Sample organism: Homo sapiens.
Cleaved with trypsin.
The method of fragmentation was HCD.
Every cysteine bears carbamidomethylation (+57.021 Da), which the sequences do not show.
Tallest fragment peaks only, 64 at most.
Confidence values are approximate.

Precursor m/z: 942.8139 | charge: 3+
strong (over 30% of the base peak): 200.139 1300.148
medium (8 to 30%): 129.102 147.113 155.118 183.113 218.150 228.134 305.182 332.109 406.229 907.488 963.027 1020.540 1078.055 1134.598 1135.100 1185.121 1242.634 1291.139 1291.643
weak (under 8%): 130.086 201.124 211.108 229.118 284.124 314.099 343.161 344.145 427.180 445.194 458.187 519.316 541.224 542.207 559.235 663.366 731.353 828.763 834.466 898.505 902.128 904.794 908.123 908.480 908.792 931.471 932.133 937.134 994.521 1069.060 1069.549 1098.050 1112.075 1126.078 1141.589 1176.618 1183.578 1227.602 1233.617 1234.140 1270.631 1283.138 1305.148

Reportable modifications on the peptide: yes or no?
No modification to report.

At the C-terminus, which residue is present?
Residue: lysine (K).

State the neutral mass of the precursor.
2825.420 Da, which is the difference m/z − 1.00728 multiplied by 3.

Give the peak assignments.
147.113 [y1+ +K], 218.150 [y2+ +A], 305.182 [y3+ +S], 406.229 [y4+ +T], 519.316 [y5+ +I], 663.366 [y7+ +GS], 907.488 [y9+ +PF], 994.521 [y10+ +S], 1141.589 [y11+ +F], 1270.631 [y12+ +E], 834.466 [y15++ +LRK], 898.505 [y16++ +K], 963.027 [y17++ +E], 1020.540 [y18++ +D], 1078.055 [y19++ +D], 1134.598 [y20++ +I], 1185.121 [y21++ +T], 1242.634 [y22++ +D], 828.763 [y22+++], 1300.148 [y23++ +D], 904.794 [y24+++ +L], 228.134 [b2+ +NL], 343.161 [b3+ +D], 458.187 [b4+ +D], 559.235 [b5+ +T], 1305.148 [b23++], 129.102 [y1-H2O+], 130.086 [y1-NH3+], 201.124 [y2-NH3+], 1069.549 [y19-NH3++], 1126.078 [y20-NH3++], 1176.618 [y21-NH3++], 1291.139 [y23-H2O++], 1291.643 [y23-NH3++], 211.108 [b2-NH3+], 541.224 [b5-H2O+], 542.207 [b5-NH3+], 200.139 [a2+], 937.134 [p-NH3+++], 229.118 [int LD], 314.099 [int DDT-H2O], 332.109 [int DDT], 344.145 [int LDD], 445.194 [int LDDT], 1135.100 [y20++ iso1]

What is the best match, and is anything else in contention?
NLDDTIDDEKLRKEFSPFGSITSAK - confident, 99%